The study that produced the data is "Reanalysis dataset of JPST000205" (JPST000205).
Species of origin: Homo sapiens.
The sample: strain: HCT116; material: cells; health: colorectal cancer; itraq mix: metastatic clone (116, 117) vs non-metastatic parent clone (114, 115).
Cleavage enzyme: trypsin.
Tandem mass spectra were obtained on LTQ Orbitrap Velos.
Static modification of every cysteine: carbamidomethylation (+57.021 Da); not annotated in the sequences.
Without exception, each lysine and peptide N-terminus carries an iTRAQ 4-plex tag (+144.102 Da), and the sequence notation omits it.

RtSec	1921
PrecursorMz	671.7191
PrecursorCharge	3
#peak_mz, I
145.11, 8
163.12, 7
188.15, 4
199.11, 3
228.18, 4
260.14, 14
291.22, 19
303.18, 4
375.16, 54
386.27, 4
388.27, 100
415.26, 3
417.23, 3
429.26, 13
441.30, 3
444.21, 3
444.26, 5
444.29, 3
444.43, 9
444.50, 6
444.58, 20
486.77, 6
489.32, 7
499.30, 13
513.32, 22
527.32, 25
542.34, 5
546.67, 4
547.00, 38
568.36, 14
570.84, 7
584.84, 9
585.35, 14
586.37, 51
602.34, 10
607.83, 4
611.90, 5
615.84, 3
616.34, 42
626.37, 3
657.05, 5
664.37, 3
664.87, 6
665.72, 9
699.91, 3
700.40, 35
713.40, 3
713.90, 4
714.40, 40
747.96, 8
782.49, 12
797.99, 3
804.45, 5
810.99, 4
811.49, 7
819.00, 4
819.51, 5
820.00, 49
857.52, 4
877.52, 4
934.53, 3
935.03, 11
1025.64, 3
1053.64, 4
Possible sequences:
* DDPYRPAKPVPTPK | very high
Modifications: only the fixed ones; Formula: C84[13C]9H149N22[15N]3O24; Intensity explained: 65%; Bond coverage: 9 of 13; Organism: Homo sapiens; Measured neutral mass: 2012.135 Da
Assigned peaks: y1 = 291.22, y2 = 388.27, y3 = 489.32, y4 = 586.37, y6 = 782.49, y9²⁺ = 611.90, y12²⁺ = 820.00, y12³⁺ = 547.00, y13²⁺ = 877.52, y13³⁺ = 585.35, b1 = 260.14, b2 = 375.16, b8²⁺ = 616.34, b9²⁺ = 664.87, b10²⁺ = 714.40, y4-H2O = 568.36, y12-H2O²⁺ = 810.99, y12-NH3²⁺ = 811.49, b8-NH3²⁺ = 607.83, b12-H2O²⁺ = 804.45, precursor-H2O³⁺ = 665.72, int PT = 199.11, int PYR = 417.23, int PAK = 441.30, int PYRPAK = 857.52, whole tag = 145.11